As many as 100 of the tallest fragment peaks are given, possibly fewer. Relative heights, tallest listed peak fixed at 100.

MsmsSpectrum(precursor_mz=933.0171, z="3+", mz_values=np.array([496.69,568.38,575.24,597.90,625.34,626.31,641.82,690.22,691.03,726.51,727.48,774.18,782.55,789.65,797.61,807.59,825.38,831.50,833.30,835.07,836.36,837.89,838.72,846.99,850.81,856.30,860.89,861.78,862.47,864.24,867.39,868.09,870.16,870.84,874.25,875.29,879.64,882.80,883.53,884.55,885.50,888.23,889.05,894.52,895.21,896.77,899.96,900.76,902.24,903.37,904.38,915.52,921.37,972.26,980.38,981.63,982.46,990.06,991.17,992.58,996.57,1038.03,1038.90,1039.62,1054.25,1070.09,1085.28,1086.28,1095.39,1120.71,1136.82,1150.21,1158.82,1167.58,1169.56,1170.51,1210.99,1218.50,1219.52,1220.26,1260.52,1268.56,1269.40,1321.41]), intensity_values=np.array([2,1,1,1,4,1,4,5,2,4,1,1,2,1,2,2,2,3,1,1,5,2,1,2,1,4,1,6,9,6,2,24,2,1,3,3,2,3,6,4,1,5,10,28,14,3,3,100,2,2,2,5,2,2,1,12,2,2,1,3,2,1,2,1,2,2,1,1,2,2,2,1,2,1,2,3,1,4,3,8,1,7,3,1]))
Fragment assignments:
625.34  y6
726.51  y7
992.58  y9
831.50  y15^2+
981.63  y18^2+
1038.90  y19^2+
1268.56  y23^2+
836.36  b7
903.37  b16^2+
990.06  y19-98^2+
894.52  y9-98 or b16-18^2+
900.76  precursor-98^3+
626.31  y6 isotope
727.48  y7 isotope
Potential peptides:
1. TC(cam)TTEQDGNES(ph)DGKSDS(ph)VTGGAHQR (fairly confident, 85%)
2. TC(cam)TTEQDGNES(ph)DGKSDSVT(ph)GGAHQR (doubtful, 5%)
The peaks do not settle the modification site.
Modified residues: carbamidomethylation on C2, phosphorylation on S11 and phosphorylation on S17 | Theoretical neutral mass: 2796.0331 Da | Intensity explained: 45% | Cleavages seen: 7 of 24 | Residues the ladder does not order: T1-C2, T3-Q6, G8-E10, S11-D16, S17-V18, G20-R25

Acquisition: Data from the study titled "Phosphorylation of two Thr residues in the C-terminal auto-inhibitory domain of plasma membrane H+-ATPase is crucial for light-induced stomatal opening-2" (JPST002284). The analysed material came from Arabidopsis thaliana. Conditions of this sample: material: guard cell protoplasts; extract: phosphopeptide enrichment (HAMMOC titania). The protein sample was treated with trypsin for digestion. Note that the instrument was LTQ Orbitrap. Fragment masses are of low resolution, good to about 0.5 m/z.